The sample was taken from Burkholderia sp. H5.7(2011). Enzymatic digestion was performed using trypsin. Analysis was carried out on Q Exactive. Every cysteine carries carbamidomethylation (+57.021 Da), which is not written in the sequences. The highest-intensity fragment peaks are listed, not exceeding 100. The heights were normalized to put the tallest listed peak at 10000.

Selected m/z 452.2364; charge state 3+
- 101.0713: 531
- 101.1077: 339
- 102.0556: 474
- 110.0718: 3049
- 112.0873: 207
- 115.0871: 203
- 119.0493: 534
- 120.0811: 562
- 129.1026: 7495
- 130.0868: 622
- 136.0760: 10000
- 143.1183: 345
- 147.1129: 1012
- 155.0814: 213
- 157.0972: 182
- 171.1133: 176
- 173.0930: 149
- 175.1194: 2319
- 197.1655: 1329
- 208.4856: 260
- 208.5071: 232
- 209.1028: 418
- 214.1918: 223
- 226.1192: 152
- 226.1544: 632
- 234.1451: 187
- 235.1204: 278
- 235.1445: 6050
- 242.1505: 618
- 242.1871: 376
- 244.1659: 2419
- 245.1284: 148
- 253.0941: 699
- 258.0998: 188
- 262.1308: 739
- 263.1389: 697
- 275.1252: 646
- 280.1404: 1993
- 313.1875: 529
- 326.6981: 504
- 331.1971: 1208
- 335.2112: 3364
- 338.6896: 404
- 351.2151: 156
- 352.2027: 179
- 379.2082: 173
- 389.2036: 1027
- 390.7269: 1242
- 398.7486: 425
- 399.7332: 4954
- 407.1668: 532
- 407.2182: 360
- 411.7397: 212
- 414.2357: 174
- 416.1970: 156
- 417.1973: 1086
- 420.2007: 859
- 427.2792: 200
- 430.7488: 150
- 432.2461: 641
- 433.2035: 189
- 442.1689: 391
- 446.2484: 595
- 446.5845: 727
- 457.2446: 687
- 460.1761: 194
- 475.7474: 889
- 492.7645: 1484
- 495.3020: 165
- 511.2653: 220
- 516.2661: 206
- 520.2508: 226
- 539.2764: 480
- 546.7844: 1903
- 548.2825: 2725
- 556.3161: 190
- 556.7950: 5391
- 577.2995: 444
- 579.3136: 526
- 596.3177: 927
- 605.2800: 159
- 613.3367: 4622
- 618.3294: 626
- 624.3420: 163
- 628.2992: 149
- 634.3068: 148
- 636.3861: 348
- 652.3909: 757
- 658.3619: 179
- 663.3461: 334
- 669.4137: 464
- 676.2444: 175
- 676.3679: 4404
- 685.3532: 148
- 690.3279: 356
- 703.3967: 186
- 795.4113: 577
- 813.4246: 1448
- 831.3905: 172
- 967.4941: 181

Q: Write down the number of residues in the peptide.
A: Peptide length = 12 residues.

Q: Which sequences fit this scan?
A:
#1 YVAAHHPFTSPK (almost certain, 99%)

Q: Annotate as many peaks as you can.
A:
101.1077	imm(K)
110.0718	imm(H)
120.0811	imm(F)
129.1026	y1-H2O
130.0868	y1-NH3
136.0760	imm(Y)
147.1129	y1
157.0972	y3-H2O^2
226.1544	y2-H2O
235.1445	a2
242.1505	internal VAA
244.1659	y2
245.1284	b2-H2O
263.1389	b2
280.1404	internal AAH
313.1875	y3-H2O
331.1971	y3
338.6896	y6^2
379.2082	internal VAAH
407.2182	y7^2
414.2357	y4-H2O
417.1973	internal AAHH
432.2461	y4
475.7474	y8^2
511.2653	y9^2
546.7844	y10^2
579.3136	y5
596.3177	y11^2
658.3619	y6-H2O
676.3679	y6
795.4113	y7-H2O
813.4246	y7

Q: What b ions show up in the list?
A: b2.